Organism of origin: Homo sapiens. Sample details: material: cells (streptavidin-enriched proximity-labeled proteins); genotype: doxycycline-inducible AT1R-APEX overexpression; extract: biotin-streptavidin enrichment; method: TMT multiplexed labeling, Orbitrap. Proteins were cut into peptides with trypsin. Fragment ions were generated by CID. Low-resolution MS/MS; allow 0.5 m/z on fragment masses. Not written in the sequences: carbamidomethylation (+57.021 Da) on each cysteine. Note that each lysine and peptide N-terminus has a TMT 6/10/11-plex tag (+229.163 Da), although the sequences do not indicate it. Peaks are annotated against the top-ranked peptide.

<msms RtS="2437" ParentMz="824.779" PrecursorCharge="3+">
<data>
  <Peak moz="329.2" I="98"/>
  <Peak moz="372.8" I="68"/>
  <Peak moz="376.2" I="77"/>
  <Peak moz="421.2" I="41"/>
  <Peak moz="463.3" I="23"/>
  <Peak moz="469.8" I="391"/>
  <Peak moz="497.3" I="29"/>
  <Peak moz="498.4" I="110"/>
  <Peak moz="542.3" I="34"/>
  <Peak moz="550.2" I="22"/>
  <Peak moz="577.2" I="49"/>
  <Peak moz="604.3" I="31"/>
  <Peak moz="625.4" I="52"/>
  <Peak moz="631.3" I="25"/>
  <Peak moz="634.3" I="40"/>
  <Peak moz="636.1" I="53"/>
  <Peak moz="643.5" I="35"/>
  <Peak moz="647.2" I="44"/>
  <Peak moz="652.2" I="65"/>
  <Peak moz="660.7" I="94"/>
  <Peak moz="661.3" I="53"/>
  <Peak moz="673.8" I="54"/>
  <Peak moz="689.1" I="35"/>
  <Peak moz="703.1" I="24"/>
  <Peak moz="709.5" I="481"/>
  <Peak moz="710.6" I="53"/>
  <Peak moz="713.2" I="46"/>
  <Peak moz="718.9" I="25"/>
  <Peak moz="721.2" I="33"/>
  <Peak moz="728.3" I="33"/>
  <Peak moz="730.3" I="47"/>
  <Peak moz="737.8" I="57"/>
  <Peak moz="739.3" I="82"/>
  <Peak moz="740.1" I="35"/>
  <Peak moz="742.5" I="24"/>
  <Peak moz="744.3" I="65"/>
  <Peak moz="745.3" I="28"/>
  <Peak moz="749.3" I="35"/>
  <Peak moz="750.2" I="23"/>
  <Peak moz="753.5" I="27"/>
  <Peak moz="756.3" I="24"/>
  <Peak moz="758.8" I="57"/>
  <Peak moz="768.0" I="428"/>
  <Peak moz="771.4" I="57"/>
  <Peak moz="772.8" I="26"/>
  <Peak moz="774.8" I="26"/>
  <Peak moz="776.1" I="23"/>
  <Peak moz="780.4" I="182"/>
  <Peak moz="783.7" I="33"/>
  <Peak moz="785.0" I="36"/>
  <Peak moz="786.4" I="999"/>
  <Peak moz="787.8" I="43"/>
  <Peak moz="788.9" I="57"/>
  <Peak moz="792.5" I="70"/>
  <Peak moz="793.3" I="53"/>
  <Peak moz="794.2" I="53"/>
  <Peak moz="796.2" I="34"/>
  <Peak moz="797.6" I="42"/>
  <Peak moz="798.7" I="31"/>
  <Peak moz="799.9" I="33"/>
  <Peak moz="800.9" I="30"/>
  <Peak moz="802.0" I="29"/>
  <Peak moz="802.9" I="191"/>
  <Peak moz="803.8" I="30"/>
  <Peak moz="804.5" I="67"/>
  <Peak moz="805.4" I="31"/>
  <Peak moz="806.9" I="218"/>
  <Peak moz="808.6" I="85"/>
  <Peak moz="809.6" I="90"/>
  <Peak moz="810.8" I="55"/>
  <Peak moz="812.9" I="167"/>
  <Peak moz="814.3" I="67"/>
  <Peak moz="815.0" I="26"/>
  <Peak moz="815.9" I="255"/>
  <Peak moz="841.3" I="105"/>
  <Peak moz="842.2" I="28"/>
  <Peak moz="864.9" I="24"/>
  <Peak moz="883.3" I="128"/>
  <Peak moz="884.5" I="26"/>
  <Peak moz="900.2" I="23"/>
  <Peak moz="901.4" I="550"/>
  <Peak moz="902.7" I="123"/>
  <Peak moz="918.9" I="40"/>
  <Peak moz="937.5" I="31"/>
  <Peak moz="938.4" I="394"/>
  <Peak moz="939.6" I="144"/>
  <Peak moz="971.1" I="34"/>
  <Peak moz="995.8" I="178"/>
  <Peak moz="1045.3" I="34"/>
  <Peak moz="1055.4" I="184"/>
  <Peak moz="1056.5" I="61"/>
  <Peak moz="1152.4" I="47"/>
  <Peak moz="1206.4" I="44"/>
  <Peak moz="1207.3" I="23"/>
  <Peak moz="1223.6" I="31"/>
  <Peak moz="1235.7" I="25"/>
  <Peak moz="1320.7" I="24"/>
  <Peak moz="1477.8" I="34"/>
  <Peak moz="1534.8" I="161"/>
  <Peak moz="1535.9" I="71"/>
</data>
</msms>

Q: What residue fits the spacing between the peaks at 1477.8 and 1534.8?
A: The residue mass of glycine (G) is 57.0, which matches the gap of 57.0.

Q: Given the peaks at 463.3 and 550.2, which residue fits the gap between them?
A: Here the gap is 86.9, a match for serine (S) with its residue mass of 87.0.

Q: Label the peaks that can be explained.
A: 376.2 [y1], 463.3 [y2], 550.2 [y3], 647.2 [y4], 744.3 [y5], 841.3 [y6], 938.4 [y7], 469.8 [y7^2], 995.8 [y8], 498.4 [y8^2], 1223.6 [y10], 1320.7 [y11], 660.7 [y11^2], 709.5 [y12^2], 737.8 [y13^2], 786.4 [y14^2], 329.2 [b1], 497.3 [b3], 713.2 [b5], 814.3 [b6], 901.4 [b7], 1055.4 [b9], 1477.8 [b13], 739.3 [b13^2], 1534.8 [b14], 768.0 [b14^2], 883.3 [b7-H2O], 745.3 [y5 13C], 842.2 [y6 13C], 884.5 [b7-H2O 13C], 939.6 [y7 13C], 1056.5 [b9 13C], 1535.9 [b14 13C]

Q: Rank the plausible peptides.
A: VPASETSPGPPPMGPPPPSSK
Confidence: secure
Close rivals: -

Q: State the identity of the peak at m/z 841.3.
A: m/z 841.3 is identified as y6, representing the last 6 residues (PPPSSK), charge 1+.